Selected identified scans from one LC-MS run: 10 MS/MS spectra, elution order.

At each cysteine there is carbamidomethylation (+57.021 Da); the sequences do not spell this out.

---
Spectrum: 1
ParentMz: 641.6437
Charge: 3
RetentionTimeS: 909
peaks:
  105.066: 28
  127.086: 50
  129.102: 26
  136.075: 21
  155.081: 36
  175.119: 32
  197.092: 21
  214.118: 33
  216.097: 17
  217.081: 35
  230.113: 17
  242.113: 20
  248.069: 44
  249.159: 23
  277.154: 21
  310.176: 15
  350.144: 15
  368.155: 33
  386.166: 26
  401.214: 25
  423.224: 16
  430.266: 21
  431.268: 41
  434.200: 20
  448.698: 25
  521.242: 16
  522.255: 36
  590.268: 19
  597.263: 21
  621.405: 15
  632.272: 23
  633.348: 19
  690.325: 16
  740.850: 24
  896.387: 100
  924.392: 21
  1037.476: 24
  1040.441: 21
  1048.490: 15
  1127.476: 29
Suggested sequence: VNTQTSIMTEDSSKPER
Certainty: 0.90
Other candidates: n/a
Fragment annotation:
175.12  y1
197.09  b2-NH3
214.12  b2
401.21  y3
590.27  y10 2+
690.33  y12 2+
740.85  y13 2+
1048.49  y9

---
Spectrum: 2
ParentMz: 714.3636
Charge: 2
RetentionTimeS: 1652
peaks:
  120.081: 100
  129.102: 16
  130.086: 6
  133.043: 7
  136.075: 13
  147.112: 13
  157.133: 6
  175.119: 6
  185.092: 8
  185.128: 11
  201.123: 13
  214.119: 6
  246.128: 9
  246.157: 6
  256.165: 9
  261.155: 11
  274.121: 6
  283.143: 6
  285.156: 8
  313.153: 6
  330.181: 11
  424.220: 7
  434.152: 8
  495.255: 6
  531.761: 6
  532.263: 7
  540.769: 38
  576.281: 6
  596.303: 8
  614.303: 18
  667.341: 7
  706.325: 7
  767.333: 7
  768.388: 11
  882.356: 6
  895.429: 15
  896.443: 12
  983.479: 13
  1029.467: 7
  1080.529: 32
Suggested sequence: LSFPSQTATAYNK
Certainty: 0.99
Other candidates: n/a
Fragment annotation:
120.08  immonium F
129.10  y1-H2O
130.09  y1-NH3
136.08  immonium Y
147.11  y1
185.09  PS internal
201.12  b2
261.16  y2
330.18  b3-H2O
424.22  y3
495.26  y4
531.76  y10-H2O 2+
532.26  y10-H2O 2+ isotope
540.77  y10 2+
596.30  y5
614.30  y11 2+
667.34  y6
768.39  y7
896.44  y8
983.48  y9
1080.53  y10

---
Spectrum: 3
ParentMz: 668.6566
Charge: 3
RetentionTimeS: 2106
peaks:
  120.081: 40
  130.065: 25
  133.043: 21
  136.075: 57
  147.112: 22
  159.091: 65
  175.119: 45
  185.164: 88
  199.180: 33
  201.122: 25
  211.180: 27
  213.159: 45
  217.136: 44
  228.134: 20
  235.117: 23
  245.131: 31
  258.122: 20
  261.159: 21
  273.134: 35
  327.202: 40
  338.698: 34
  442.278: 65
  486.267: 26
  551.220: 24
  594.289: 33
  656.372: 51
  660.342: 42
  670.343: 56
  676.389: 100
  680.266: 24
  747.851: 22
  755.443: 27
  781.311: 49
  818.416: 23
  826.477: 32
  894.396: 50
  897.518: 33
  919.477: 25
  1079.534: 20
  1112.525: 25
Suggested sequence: AAISSLNCPPVITEESCR
Certainty: 0.90
Other candidates: n/a
Fragment annotation:
133.04  immonium C(cam)
175.12  y1
551.22  y4
594.29  y10 2+
680.27  y5
781.31  y6
894.40  y7

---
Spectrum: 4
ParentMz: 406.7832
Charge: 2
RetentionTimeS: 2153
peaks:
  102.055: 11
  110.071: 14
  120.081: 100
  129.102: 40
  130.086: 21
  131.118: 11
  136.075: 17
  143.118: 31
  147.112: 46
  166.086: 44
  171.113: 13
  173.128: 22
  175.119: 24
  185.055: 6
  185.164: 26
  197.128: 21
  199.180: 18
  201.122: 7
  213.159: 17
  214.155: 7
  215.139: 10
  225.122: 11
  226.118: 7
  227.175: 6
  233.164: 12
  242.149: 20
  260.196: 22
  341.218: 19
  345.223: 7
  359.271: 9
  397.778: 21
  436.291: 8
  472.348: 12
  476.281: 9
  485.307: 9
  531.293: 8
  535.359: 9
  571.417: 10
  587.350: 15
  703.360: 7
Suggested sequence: QLVLVLK
Certainty: 0.98
Other candidates: n/a
Fragment annotation:
129.10  y1-H2O
130.09  y1-NH3
147.11  y1
214.16  a2
225.12  b2-NH3
242.15  b2
260.20  y2
341.22  b3
397.78  p-H2O 2+
436.29  b4-H2O
472.35  y4
535.36  b5-H2O
571.42  y5

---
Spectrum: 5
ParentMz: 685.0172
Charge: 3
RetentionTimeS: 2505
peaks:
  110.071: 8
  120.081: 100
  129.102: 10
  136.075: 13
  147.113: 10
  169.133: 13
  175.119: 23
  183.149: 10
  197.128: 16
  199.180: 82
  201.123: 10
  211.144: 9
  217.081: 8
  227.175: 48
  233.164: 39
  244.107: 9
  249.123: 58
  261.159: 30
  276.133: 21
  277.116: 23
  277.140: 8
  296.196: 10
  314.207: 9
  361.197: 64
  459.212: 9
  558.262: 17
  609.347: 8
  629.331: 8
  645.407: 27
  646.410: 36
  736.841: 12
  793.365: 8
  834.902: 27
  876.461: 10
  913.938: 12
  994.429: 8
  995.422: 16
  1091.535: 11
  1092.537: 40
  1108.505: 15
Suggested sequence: ILSAPVINTDHESSLDWR
Certainty: 0.90
Other candidates: n/a
Fragment annotation:
110.07  immonium H
175.12  y1
199.18  a2
227.18  b2
296.20  b3-H2O
314.21  b3
361.20  y2
736.84  y12 2+
834.90  y14 2+
913.94  y16 2+

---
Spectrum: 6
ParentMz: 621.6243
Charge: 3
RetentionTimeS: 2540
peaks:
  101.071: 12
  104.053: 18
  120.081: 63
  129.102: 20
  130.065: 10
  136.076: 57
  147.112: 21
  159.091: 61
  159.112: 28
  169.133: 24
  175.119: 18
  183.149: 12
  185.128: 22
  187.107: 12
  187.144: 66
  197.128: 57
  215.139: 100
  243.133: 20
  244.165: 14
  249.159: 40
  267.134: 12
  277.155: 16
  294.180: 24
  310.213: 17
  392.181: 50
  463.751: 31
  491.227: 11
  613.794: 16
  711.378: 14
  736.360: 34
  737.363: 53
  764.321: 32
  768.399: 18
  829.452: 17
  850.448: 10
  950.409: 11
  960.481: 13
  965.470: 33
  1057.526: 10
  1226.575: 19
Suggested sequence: AGGAQAIAAMAWGTDSCPK
Certainty: 0.90
Other candidates: n/a
Fragment annotation:
101.07  a2
104.05  immonium M
129.10  y1-H2O
147.11  y1
159.09  immonium W
244.17  y2
491.23  y4
711.38  b9
764.32  y7
950.41  y8

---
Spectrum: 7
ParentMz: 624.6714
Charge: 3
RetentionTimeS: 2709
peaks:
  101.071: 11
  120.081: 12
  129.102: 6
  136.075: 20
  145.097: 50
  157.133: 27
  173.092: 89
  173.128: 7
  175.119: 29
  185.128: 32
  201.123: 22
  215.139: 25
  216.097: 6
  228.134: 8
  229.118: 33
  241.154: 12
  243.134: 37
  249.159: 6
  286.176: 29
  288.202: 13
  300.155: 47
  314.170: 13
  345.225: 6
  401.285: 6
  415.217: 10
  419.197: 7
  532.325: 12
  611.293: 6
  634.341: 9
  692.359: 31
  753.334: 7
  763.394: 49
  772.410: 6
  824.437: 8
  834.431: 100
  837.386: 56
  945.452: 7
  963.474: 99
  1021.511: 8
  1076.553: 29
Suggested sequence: GASLYLTTQLHAVGDGLR
Certainty: 0.90
Other candidates: n/a
Fragment annotation:
101.07  a2
136.08  immonium Y
175.12  y1
216.10  b3
288.20  y2
345.23  y3
634.34  y12 2+
772.41  y14 2+
824.44  y8
Likely interfering peptide: TAIEAACMLLR (2+, m/z 624.83): b2 173.09, b3 286.18, y3 401.29, b4 415.22, y4 532.33, y5 692.36, y6 763.39, y7 834.43, y8 963.47, y9 1076.55

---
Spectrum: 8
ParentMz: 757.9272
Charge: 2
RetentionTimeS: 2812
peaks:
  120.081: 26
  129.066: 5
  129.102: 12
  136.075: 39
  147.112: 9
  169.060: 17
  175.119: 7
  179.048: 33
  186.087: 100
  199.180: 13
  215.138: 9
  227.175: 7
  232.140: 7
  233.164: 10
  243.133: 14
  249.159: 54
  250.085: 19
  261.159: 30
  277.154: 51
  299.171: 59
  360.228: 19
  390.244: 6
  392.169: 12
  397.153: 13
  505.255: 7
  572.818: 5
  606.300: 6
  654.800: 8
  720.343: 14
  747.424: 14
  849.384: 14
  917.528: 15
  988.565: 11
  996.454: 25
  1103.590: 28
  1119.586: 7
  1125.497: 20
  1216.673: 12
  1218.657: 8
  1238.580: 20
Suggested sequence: GQLIDAGITSADILK
Certainty: 0.99
Other candidates: n/a
Fragment annotation:
129.10  y1-H2O
147.11  y1
169.06  b2-NH3
186.09  b2
299.17  b3
747.42  y7
917.53  y9
988.57  y10
1103.59  y11
1216.67  y12

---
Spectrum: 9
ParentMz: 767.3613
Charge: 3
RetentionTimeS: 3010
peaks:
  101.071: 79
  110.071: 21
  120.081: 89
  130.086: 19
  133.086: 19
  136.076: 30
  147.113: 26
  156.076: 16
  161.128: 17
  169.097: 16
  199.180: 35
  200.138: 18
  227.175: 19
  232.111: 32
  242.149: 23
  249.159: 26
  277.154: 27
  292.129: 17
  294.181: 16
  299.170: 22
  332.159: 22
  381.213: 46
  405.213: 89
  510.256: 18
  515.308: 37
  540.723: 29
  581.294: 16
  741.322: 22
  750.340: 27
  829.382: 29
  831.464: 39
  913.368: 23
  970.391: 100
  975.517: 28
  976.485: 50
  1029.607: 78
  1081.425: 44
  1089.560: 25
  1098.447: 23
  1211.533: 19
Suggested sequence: LGQAAMGEAFLLQGGDCAESFK
Certainty: 0.99
Other candidates: n/a
Fragment annotation:
101.07  immonium Q
120.08  immonium F
130.09  y1-NH3
147.11  y1
199.18  LL-CO internal
227.18  LL internal
242.15  LQ internal
277.15  y2-NH3
294.18  y2
299.17  b3
381.21  y3
510.26  y4
540.72  y10-H2O 2+
581.29  y5
741.32  y6
829.38  b9
913.37  y8
970.39  y9
1081.43  y10-NH3
1098.45  y10
1211.53  y11

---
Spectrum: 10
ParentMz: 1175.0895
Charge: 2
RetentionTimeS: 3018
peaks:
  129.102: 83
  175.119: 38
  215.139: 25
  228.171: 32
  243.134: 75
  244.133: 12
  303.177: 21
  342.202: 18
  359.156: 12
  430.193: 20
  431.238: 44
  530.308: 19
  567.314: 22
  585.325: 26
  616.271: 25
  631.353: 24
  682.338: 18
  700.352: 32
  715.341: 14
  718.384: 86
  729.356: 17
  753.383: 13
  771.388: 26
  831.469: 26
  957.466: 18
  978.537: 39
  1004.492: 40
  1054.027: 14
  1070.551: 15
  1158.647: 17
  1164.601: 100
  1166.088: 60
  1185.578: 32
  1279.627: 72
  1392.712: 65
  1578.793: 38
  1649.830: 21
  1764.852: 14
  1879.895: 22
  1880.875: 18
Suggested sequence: ELVKDDAWLDGEFISTVQQR
Certainty: 0.99
Other candidates: n/a
Fragment annotation:
175.12  y1
215.14  a2
228.17  VK internal
243.13  b2
303.18  y2
342.20  b3
359.16  KDD internal
430.19  KDDA internal
431.24  y3
530.31  y4
567.31  b5-H2O
585.33  b5
631.35  y5
682.34  b6-H2O
700.35  b6
718.38  y6
753.38  b7-H2O
771.39  b7
831.47  y7
957.47  b8
978.54  y8
1004.49  y17 2+
1054.03  y18 2+
1070.55  b9
1164.60  y10
1166.09  p-H2O 2+
1185.58  b10
1279.63  y11
1392.71  y12
1578.79  y13
1649.83  y14
1764.85  y15
1879.90  y16

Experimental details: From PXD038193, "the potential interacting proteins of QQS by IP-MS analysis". The sample was sourced from Arabidopsis thaliana. Sample details: material: anthers; time: flower stage 12-15; genotype: QQS overexpression (35S:QQS-Flag); extract: anti-FLAG immunoprecipitation. Digest: trypsin. Fragmentation was carried out by HCD, with LTQ as the instrument.